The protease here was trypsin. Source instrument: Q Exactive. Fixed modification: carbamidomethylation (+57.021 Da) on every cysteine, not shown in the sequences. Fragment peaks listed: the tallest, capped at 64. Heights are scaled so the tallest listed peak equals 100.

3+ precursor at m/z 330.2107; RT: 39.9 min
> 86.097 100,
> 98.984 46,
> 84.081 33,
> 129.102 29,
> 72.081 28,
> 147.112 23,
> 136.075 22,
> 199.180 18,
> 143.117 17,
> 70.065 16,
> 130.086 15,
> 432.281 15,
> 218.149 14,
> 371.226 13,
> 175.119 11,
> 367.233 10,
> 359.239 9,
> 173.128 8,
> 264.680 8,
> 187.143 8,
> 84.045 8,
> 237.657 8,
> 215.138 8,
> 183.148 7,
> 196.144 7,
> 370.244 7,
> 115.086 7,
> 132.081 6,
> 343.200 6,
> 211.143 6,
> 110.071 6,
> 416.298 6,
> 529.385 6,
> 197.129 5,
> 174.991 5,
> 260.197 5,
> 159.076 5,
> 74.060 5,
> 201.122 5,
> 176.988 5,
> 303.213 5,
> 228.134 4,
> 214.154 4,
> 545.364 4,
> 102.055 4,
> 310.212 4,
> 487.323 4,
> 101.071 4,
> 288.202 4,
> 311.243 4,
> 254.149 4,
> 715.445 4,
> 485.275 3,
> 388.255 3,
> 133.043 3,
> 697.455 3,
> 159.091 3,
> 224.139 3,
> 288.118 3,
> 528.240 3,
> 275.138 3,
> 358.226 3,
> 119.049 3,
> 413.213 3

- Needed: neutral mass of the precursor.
  A neutral mass of 987.610 Da follows from (m/z − 1.00728) × 3.

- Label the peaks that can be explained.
  y1 147.112 | y1²⁺ 74.060 | y2 260.197 | y3 388.255 | y4 487.323 | y6 697.455 | y1-H2O 129.102 | y1-NH3 130.086 | y3-H2O 370.244 | y3-NH3 371.226 | b2-NH3 275.138 | b4-NH3 485.275 | int PLV 310.212 | P immonium 70.065 | V immonium 72.081 | Q-NH3 immonium 84.045 | K-NH3 immonium 84.081 | L/I immonium 86.097 | Q immonium 101.071 | Y immonium 136.075

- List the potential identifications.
  YKPLVQIK
Est. probability: 0.99
Close rivals: none